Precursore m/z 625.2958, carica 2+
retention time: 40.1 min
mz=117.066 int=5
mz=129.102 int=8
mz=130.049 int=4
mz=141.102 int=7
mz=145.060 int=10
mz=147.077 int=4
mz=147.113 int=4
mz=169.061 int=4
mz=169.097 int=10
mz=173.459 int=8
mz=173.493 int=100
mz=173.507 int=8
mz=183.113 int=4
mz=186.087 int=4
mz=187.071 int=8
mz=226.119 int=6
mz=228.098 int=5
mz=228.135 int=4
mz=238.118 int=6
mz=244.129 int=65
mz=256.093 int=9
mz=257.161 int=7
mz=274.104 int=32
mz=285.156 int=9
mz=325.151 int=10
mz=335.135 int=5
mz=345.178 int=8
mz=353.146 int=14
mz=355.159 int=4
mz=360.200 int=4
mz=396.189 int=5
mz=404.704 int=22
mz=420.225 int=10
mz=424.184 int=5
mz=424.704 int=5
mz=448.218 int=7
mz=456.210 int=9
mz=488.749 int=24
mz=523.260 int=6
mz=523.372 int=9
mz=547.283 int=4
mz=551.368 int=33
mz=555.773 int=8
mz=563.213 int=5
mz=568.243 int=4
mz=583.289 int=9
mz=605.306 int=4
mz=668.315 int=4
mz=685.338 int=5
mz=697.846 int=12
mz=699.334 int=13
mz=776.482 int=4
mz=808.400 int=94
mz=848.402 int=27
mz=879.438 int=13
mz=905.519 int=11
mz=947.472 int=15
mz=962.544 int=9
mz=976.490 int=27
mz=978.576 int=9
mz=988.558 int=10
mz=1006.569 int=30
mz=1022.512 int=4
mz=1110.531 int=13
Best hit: EGSPAPQYSWK
Confidence: confident, 99%
Also possible: none
Molecular formula: C57H80N14O18
Theoretical neutral mass: 1248.5775 Da
Precursor mass error: -0.4 ppm
Matched intensity: 35%
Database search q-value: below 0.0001
Protein match: Cell surface A33 antigen (GPA33, F1S253)
Measured neutral mass: 1248.577 Da
Order taken from the database: E1-G2, P6-Q7, S9-W10
Matched peaks:
- y1-H2O, 129.10
- y1, 147.11
- b2-H2O, 169.06
- b2, 187.07
- b3-H2O, 256.09
- b3, 274.10
- b4-H2O, 353.15
- y6-NH3^2, 396.19
- y6^2, 404.70
- y3, 420.23
- b5-H2O, 424.18
- y8^2, 488.75
- y9-H2O^2, 523.26
- y4, 583.29
- y6, 808.40
- y7, 879.44
- y8, 976.49

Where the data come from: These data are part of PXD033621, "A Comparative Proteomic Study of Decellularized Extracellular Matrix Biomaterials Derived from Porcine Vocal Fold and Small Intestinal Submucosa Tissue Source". Sample organism: Sus scrofa. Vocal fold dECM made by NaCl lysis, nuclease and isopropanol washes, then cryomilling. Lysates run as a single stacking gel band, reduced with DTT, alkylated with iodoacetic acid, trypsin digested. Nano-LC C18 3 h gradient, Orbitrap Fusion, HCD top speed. Experimental condition: material: vocal fold; treatment: decellularized. The protease used was trypsin. The mass spectrometer used for acquisition was Orbitrap Fusion.